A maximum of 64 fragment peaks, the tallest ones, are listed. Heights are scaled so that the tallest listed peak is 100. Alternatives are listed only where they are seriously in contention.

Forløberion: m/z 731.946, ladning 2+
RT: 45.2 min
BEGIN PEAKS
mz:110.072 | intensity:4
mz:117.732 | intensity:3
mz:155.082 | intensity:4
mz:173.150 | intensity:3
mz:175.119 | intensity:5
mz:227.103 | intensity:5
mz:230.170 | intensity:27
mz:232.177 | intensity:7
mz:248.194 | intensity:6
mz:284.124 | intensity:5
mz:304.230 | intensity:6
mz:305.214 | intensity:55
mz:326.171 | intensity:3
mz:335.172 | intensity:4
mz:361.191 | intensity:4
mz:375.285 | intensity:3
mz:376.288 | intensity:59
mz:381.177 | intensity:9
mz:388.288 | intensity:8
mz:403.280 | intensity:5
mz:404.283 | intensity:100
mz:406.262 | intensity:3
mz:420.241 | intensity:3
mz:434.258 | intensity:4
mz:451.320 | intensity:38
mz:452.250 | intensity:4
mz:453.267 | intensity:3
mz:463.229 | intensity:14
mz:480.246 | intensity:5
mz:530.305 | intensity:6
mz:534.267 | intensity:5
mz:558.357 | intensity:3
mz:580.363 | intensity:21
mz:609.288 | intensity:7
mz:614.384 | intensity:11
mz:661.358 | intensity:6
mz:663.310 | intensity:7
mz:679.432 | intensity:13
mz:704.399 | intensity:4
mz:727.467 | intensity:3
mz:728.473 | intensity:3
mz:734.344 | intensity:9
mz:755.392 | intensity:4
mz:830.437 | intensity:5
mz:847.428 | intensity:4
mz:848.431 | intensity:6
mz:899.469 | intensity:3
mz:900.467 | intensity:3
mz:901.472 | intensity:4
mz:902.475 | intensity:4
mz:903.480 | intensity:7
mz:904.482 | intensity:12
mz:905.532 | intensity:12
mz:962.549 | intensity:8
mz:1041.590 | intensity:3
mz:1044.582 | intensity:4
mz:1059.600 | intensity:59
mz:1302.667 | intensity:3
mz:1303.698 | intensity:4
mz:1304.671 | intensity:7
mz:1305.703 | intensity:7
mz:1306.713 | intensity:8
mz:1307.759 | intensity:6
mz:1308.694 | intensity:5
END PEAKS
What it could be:
* [+304.2071]-VPGPEVEK[+304.2071]	high
Modifications: a TMTpro tag on the N-terminus and a TMTpro tag on K8
Molecular formula: C54[13C]14H113N11[15N]4O19
Intensity explained: 62%
Bond coverage: 6 of 7
Measured neutral mass: 1461.877 Da
Order not shown by the fragments: P4-E5
Fragment annotation: 155.082 = int(PG), 227.103 = int(PE), 284.124 = int(GPE), 305.214 = tag ion, 326.171 = int(PEV), 376.288 = a1, 381.177 = int(PGPE), 404.283 = b1, 451.320 = y1, 453.267 = y5++, 480.246 = int(PGPEV), 530.305 = y7++, 558.357 = b3, 580.363 = y2, 609.288 = int(PGPEVE), 679.432 = y3, 905.532 = y5, 962.549 = y6, 1041.590 = y7-H2O, 1059.600 = y7

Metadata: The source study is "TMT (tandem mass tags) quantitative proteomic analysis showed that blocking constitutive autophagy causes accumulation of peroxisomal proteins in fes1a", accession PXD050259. The sample under study is from Arabidopsis thaliana. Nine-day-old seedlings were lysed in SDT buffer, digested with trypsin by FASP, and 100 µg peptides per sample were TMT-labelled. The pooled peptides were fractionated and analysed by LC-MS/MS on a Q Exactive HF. Digested with trypsin. The fragmentation method was HCD, and the measurements were made on Q Exactive HF.